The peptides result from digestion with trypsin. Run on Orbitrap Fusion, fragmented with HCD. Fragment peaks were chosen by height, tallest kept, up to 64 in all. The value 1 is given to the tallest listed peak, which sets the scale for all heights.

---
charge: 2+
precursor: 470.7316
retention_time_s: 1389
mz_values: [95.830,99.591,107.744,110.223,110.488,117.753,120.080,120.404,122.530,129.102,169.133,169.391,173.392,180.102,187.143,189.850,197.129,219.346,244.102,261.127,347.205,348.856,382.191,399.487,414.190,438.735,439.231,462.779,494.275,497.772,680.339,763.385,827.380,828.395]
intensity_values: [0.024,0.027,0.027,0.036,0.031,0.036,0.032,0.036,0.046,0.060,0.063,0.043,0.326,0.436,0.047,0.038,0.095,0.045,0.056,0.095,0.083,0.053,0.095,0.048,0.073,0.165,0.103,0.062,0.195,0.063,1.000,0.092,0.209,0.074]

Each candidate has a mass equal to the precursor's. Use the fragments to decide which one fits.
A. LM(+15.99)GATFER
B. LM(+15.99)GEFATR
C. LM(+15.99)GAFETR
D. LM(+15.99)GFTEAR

The peptide is LM(+15.99)GEFATR (B).

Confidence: high, 99%
Fragment matches: 120.080 = imm. F; 197.129 = b2-CH4SO; 261.127 = b2; 347.205 = y3; 382.191 = y7-CH4SO^2; 414.190 = y7^2; 438.735 = parent-CH4SO^2; 494.275 = y4; 680.339 = y6; 827.380 = y7